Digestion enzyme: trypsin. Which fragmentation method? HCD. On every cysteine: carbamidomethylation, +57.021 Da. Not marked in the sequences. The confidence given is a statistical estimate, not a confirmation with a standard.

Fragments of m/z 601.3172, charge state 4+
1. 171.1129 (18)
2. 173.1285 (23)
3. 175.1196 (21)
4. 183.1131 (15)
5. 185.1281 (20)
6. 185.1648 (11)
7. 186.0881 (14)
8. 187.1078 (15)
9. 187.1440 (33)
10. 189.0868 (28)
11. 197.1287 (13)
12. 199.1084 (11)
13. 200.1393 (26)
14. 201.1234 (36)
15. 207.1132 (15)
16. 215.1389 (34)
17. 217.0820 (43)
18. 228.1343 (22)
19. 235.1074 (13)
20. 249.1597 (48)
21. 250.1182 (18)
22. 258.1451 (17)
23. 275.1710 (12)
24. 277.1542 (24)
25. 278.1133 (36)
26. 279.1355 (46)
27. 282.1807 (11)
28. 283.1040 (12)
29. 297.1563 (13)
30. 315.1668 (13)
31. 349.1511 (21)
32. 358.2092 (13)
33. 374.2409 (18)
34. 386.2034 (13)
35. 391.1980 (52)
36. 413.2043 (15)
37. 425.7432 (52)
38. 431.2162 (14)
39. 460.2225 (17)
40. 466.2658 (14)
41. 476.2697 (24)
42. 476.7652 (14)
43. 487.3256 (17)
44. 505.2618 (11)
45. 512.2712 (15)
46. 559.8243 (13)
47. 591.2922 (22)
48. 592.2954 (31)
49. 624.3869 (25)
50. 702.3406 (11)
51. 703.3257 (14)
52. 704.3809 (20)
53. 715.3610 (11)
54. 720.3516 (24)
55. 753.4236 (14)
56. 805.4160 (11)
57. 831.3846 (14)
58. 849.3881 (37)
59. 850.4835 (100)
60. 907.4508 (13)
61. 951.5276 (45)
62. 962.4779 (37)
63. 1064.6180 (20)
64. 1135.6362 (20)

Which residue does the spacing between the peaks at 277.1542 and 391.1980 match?
Gap: 114.0438 | Match: asparagine (N) | Residue mass: 114.0429

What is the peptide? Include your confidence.
LYNLSVDGQNYALTPEHLNIK (0.99)

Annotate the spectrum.
ion	m/z
a2	249.1597
b2	277.1542
internal NLS-H2O	297.1563
internal NLS	315.1668
internal NYA	349.1511
y3	374.2409
b3	391.1980
y7 2+	425.7432
y8 2+	476.2697
y4	487.3256
y10-NH3 2+	559.8243
internal PEHLN	591.2922
y5	624.3869
y6	753.4236
b7	805.4160
y7	850.4835
y8	951.5276
y9	1064.6180
y10	1135.6362

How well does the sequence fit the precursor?
Error +5.0 ppm vs. calculated m/z 601.3142.

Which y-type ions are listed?
y3, y4, y5, y6, y7, y8, y9 and y10.

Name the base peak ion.
That's y7 at m/z 850.4835, in other words the last 7 residues (PEHLNIK), charge 1+.

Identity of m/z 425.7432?
m/z 425.7432 is identified as y7 2+, representing the last 7 residues (PEHLNIK), charge 2+.